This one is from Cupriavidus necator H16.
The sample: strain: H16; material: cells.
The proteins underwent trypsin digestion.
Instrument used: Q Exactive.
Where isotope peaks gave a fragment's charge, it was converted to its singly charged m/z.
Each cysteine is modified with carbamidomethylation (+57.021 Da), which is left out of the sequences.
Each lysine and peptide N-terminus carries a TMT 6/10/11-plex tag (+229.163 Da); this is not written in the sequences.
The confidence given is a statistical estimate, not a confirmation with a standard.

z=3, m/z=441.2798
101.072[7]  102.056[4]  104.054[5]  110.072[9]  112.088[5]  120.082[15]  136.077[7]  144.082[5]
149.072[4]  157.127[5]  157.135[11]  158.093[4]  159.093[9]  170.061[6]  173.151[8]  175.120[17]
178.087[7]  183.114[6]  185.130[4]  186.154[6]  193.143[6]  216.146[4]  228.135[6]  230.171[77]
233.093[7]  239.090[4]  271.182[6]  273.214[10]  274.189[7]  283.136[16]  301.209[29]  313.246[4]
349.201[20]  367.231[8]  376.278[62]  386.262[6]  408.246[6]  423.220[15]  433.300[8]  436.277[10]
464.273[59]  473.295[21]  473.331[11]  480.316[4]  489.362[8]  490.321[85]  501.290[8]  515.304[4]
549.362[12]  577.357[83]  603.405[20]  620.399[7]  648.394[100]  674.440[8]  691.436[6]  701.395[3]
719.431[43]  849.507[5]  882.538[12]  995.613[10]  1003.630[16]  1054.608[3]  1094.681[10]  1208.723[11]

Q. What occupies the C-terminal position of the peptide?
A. Lysine (K).

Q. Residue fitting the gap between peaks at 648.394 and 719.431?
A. The peaks are 71.037 apart, matching alanine (A) with residue mass 71.037.

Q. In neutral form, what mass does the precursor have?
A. Computed: 1320.818 Da. Method: (m/z − 1.00728) × 3.

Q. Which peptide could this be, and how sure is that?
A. AYLAALNK
Match confidence: very high, 99%

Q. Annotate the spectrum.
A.
b4	648.394
y2	490.321
b3	577.357
tag ion	230.171
y1	376.278
b2	464.273
b5	719.431
b1	301.209
y2-NH3	473.295
y3	603.405
a3	549.362
int. LA-CO	157.135
a1	273.214
a2	436.277
y4	674.440
a4	620.399
imm. Y	136.077
a5	691.436
int. LN	228.135
int. LA	185.130